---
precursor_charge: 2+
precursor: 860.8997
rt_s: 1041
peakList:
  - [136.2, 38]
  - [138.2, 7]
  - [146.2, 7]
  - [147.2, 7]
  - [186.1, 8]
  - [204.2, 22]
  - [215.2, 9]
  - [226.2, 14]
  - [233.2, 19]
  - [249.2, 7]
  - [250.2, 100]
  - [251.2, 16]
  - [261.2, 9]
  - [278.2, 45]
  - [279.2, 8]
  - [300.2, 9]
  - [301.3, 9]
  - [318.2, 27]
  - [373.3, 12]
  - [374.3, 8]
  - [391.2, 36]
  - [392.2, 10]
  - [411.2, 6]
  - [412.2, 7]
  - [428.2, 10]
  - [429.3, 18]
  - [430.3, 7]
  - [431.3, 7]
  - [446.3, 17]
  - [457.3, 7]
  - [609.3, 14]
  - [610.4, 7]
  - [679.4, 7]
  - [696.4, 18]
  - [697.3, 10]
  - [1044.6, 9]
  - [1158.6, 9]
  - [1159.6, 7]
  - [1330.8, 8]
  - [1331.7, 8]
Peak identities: 147.2 (y1 +K) | 204.2 (y2 +G) | 318.2 (y3 +N) | 446.3 (y4 +Q) | 609.3 (y5 +Y) | 696.4 (y6 +S) | 1044.6 (y9 +GQY) | 1158.6 (y10 +N) | 1330.8 (y12 +TA) | 278.2 (b2 +NY) | 391.2 (b3 +L) | 186.1 (y2-H2O) | 300.2 (y3-H2O) | 428.2 (y4-H2O) | 429.3 (y4-NH3) | 679.4 (y6-NH3) | 261.2 (b2-NH3) | 373.3 (b3-H2O) | 250.2 (a2) | 136.2 (immonium Y) | 392.2 (b3 isotope) | 610.4 (y5 isotope) | 697.3 (y6 isotope) | 1159.6 (y10 isotope) | 1331.7 (y12 isotope)
Possible sequences: {"NYLTANGQYSYQNGK": "99%"}
Modified residues: none
Chemical formula: C75H109N21O26
Monoisotopic mass: 1719.7853 Da
Error: -0.2 ppm
Intensity explained: 77%
Bond coverage: 10 of 14
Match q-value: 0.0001
Taxon: Apis mellifera
Measured neutral mass: 1719.785 Da

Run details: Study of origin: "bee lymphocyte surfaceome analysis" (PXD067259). The sample was taken from Apis mellifera. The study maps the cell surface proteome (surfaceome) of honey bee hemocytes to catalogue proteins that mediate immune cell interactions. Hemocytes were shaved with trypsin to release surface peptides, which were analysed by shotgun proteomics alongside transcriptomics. The sample: material: hemocytes; extract: cell-surface tryptic shaving peptides. The digest was prepared with trypsin. Instrument: Orbitrap Exploris 240 (fragmentation by HCD). MS2 resolution: low (0.5 m/z tolerance).